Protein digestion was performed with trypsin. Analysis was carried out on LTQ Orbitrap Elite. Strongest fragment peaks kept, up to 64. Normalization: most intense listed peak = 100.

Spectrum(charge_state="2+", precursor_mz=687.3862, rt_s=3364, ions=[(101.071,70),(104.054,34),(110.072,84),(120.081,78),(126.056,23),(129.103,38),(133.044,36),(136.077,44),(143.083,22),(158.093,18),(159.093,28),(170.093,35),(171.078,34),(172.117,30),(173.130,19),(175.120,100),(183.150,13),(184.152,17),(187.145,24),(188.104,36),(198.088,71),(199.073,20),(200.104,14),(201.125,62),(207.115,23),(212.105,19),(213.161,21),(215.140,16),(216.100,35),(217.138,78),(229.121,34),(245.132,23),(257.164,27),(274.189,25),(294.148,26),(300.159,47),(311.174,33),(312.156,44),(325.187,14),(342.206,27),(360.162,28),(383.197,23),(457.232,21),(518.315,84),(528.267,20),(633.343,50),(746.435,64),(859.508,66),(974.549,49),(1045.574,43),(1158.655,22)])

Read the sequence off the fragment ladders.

The precursor ion at m/z 687.3862 carries charge 2+, so its neutral mass is 1372.758 Da.

y ladder as read from the C-terminus, with water plus a proton (19.018) as the base:
y1 175.120: +156.102 = R
y2 274.189: +99.069 = V
y4 518.315: +244.126 = perhaps F + P, or L/I + M (order unknown)
y5 633.343: +115.028 = D
y6 746.435: +113.092 = L/I
y7 859.508: +113.073 = L/I
y8 974.549: +115.041 = D
y9 1045.574: +71.025 = A
y10 1158.655: +113.081 = L/I
Taking the last y ion from MH+ leaves 215.11 = perhaps K + S, or N + T, or Q + S (order unknown)

Reading, N- to C-terminus: <215.11>LADLLD<244.126>VR (unresolved stretches are given as masses). Leu and Ile weigh the same, so both are written L.

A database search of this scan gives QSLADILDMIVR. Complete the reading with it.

QS weighs 215.091, for the gap of 215.11.
MI weighs 244.125, for the gap of 244.126.
The whole peptide comes to 1372.738 Da, against 1372.758 measured.

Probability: 0.99
Peak identities:
175.12  y1 +R
274.19  y2 +V
518.32  y4 +MI
633.34  y5 +D
746.44  y6 +L
859.51  y7 +I
974.55  y8 +D
1045.57  y9 +A
1158.66  y10 +L
216.10  b2 +QS
158.09  y1-NH3
257.16  y2-NH3
198.09  b2-H2O
199.07  b2-NH3
311.17  b3-H2O
312.16  b3-NH3
383.20  b4-NH3
101.07  a1
188.10  a2
173.13  SL-CO internal
201.13  SL internal
213.16  IV internal
217.14  MI-CO internal
229.12  DI internal
245.13  MI internal
300.16  LAD internal
342.21  DIL internal
360.16  LDM internal
457.23  DILD internal
104.05  imm(M)